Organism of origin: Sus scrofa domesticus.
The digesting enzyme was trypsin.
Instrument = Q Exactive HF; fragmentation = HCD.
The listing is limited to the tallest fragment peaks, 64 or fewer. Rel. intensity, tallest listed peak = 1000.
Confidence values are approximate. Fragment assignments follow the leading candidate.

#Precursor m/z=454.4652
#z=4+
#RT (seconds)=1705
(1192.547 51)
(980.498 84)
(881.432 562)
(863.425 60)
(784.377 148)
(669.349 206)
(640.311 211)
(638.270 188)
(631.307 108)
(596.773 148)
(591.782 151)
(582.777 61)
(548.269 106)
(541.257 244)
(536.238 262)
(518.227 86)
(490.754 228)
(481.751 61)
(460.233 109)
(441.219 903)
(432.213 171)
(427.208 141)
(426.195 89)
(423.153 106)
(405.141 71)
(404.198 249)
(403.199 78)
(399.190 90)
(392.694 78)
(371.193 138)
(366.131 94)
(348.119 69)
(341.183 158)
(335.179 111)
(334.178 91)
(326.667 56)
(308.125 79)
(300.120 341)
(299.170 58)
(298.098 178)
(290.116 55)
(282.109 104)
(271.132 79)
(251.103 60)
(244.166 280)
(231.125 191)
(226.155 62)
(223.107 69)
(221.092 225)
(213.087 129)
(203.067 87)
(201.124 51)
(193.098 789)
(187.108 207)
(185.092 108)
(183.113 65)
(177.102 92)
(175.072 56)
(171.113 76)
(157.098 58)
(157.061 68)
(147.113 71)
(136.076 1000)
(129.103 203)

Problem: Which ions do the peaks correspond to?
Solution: 147.113 is y1 +K, 244.166 is y2 +P, 404.198 is y3 +C(cam), 541.257 is y4 +H, 271.132 is y4^2, 669.349 is y5 +K, 335.179 is y5^2, 784.377 is y6 +D, 392.694 is y6^2, 881.432 is y7 +P, 441.219 is y7^2, 980.498 is y8 +V, 490.754 is y8^2, 548.269 is y9^2 +D, 591.782 is y10^2 +S, 640.311 is y11^2 +P, 427.208 is y11^3, 426.195 is y15^4, 171.113 is b2 +IG, 334.178 is b3 +Y, 536.238 is b5 +SD, 129.103 is y1-18, 226.155 is y2-18, 326.667 is y5-17^2, 863.425 is y7-18, 432.213 is y7-18^2, 481.751 is y8-18^2, 582.777 is y10-18^2, 631.307 is y11-18^2, 403.199 is b4-18, 518.227 is b5-18, 157.098 is internal PS-28, 175.072 is internal SD-28, 185.092 is internal PS, 193.098 is internal GY-28, 203.067 is internal SD, 213.087 is internal DP, 221.092 is internal GY, 223.107 is internal YS-28, 251.103 is internal YS, 282.109 is internal SDP-18, 290.116 is internal GYS-18, 298.098 is internal HC(cam), 300.120 is internal SDP, 308.125 is internal GYS, 341.183 is internal PDK, 348.119 is internal YSD-18, 366.131 is internal YSD, 399.190 is internal PSDV, 423.153 is internal GYSD, 638.270 is internal PDKHC(cam), 136.076 is imm(Y)

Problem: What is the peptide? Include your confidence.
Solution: IGYSDPSDVPDKHC(cam)PK
ID confidence: confident